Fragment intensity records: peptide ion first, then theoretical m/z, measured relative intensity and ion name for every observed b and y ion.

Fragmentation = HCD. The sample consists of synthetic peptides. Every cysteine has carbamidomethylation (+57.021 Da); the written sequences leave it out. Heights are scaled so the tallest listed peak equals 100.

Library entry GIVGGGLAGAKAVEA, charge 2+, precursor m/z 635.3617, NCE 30
171.113	83	b2
219.098	23	y2
270.181	28	b3
318.166	3	y3
327.203	16	b4
384.224	16	b5
441.246	21	b6
476.782	7	b12(2+)
517.298	23	y5
550.309	14	y13(2+)
554.330	11	b7
588.335	10	y6
625.367	9	b8
645.357	61	y7
716.394	72	y8
753.425	7	b10
829.478	14	y9
881.520	27	b11
886.499	18	y10
943.521	32	y11
952.557	29	b12
1000.542	100	y12
1051.626	42	b13
1099.611	23	y13

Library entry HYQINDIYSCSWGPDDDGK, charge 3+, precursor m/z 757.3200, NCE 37
147.113	16	y1
204.134	28	y2
301.130	30	b2
319.161	21	y3
429.188	28	b3
434.188	23	y4
542.272	23	b4
646.268	48	y6
656.315	14	b5
703.289	82	y7
771.342	100	b6
884.426	53	b7
889.369	23	y8
976.401	20	y9
1047.489	6	b8
1223.463	8	y11

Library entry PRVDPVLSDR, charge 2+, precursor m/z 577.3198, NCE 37
175.119	59	y1
254.161	14	b2
353.230	3	b3
377.178	2	y3
468.257	72	b4
490.262	3	y4
528.793	2	y9(2+)
565.309	3	b5
589.330	1	y5
664.378	9	b6
686.383	100	y6
777.462	4	b7
801.410	6	y7
900.479	8	y8
979.521	10	b9

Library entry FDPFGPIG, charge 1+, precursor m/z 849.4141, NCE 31
189.123	9	y2
263.103	6	b2
286.176	90	y3
343.198	67	y4
360.155	22	b3
490.266	12	y5
507.224	5	b4
564.245	32	b5
587.319	100	y6
661.298	8	b6
702.346	5	y7
774.382	8	b7